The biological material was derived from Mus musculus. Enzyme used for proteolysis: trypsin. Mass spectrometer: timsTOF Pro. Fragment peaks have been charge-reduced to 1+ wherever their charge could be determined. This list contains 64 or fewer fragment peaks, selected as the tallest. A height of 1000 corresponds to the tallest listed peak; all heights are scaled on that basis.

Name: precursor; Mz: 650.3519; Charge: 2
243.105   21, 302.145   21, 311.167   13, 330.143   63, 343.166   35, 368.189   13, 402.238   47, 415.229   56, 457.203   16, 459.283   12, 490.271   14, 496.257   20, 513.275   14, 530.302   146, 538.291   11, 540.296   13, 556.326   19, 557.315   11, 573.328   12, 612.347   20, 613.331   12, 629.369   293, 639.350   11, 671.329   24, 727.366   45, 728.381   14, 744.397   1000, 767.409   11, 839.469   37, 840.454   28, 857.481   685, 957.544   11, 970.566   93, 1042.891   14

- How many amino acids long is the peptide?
  Peptide length = 11 residues.

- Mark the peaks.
  * 744.397 = y6
* 857.481 = y7
* 629.369 = y5
* 530.302 = y4
* 970.566 = y8
* 330.143 = b3
* 727.366 = y6-NH3
* 839.469 = y7-H2O
* 840.454 = y7-NH3
* 671.329 = b6
* 302.145 = a3
* 243.105 = int(QN)
* 612.347 = y5-NH3
* 457.203 = int(DVQN)
* 513.275 = y4-NH3

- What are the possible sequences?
  (pyro)-QAFLLDVQNIR [near certain]